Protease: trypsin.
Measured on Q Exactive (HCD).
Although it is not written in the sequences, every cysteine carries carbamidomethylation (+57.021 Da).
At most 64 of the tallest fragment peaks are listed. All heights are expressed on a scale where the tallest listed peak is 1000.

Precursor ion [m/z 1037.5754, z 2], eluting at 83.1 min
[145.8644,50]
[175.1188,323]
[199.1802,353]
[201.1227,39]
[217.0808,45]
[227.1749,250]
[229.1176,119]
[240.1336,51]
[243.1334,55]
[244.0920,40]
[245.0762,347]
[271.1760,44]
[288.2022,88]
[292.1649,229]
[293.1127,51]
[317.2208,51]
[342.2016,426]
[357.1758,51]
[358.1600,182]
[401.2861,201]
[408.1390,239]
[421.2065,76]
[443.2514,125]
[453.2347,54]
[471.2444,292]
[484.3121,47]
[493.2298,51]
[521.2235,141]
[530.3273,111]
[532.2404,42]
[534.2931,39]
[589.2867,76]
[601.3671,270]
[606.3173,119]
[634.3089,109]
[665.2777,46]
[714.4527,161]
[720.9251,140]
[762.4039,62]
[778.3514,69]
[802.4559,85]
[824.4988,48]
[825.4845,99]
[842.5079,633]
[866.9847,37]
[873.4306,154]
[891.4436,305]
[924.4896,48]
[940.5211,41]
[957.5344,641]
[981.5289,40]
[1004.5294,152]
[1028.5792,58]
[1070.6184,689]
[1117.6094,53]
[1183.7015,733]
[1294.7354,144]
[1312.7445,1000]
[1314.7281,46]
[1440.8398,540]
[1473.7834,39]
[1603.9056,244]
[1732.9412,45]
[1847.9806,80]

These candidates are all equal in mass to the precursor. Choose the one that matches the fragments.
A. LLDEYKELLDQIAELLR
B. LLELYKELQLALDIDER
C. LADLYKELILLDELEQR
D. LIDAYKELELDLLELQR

A - LLDEYKELLDQIAELLR. Matched b and y ions: 27 for A, 4 for B, 1 for C and 7 for D.

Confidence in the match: secure, 99%
Fragment ions: 175.1188 y1, 199.1802 a2, 201.1227 int LD-CO, 217.0808 int DE-CO, 227.1749 b2, 229.1176 int LD, 243.1334 int EL, 244.0920 int DQ, 245.0762 int DE, 271.1760 y2-NH3, 288.2022 y2, 292.1649 int YK, 293.1127 int EY, 342.2016 b3, 357.1758 int LDQ, 358.1600 int LDE, 401.2861 y3, 408.1390 int DEY, 421.2065 int EYK, 443.2514 a4, 453.2347 b4-H2O, 471.2444 b4, 484.3121 int KELL, 521.2235 int LDEY, 530.3273 y4, 534.2931 int YKEL, 601.3671 y5, 634.3089 b5, 714.4527 y6, 720.9251 y12²⁺, 762.4039 b6, 802.4559 y13²⁺, 824.4988 y7-H2O, 825.4845 y7-NH3, 842.5079 y7, 873.4306 b7-H2O, 891.4436 b7, 924.4896 y15²⁺, 957.5344 y8, 1004.5294 b8, 1070.6184 y9, 1117.6094 b9, 1183.7015 y10, 1294.7354 y11-H2O, 1312.7445 y11, 1440.8398 y12, 1473.7834 b12, 1603.9056 y13, 1732.9412 y14, 1847.9806 y15